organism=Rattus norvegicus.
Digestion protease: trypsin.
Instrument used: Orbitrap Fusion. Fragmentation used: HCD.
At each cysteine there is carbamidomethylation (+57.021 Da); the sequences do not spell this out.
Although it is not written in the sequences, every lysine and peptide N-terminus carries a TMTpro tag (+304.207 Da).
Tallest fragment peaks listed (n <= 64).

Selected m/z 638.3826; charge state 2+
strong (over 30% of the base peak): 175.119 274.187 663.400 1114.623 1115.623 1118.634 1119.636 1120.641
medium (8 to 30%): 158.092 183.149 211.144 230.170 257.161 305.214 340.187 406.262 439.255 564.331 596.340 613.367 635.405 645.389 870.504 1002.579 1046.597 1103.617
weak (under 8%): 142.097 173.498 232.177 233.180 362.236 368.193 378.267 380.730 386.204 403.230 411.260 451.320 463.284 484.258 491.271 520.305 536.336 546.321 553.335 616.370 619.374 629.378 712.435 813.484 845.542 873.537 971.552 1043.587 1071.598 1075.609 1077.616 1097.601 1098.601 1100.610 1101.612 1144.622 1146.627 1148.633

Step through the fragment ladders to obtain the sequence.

A precursor at m/z 638.3826 with charge 2+ means a neutral mass of 1274.751 Da.

For the y series, read from the C-terminus and start from water plus a proton (19.018):
y1 175.119: +156.101 = R
y2 274.187: +99.068 = V
y3 403.230: +129.043 = E
y5 613.367: +210.137 = maybe L/I + P; order not shown
y6 712.435: +99.068 = V
y7 813.484: +101.049 = T
y8 870.504: +57.020 = G
From the final y ion to the whole peptide (MH+): 405.25 = T with the terminal +304.21

b series, read from the N-terminus, starting from a proton (1.007):
b1 406.262: +405.255 = T with the terminal +304.21
b2 463.284: +57.022 = G
b3 564.331: +101.047 = T
b4 663.400: +99.069 = V
b6 873.537: +210.137 = maybe L/I + P; order not shown
b7 1002.579: +129.042 = E
Subtracting water and the last b ion from MH+: 255.17 = maybe R + V; order not shown

Result: TGTV{210.137}EVR, incomplete where a mass is shown.

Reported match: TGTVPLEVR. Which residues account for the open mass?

210.137 = PL (calculated 210.137)
Whole peptide: calculated 1274.752 Da, measured 1274.751.

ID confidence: 99%
Peak assignments:
158.092  y1-NH3
175.119  y1
183.149  internal-PL-CO
211.144  internal-PL
257.161  y2-NH3
274.187  y2
305.214  whole tag
340.187  internal-PLE
378.267  a1
386.204  y3-NH3
403.230  y3
406.262  b1
411.260  internal-TVPL
439.255  internal-VPLE
463.284  b2
536.336  a3
546.321  b3-H2O
564.331  b3
596.340  y5-NH3
613.367  y5
629.378  precursor-H2O(2+)
635.405  a4
645.389  b4-H2O
663.400  b4
712.435  y6
813.484  y7
845.542  a6
870.504  y8
873.537  b6
1002.579  b7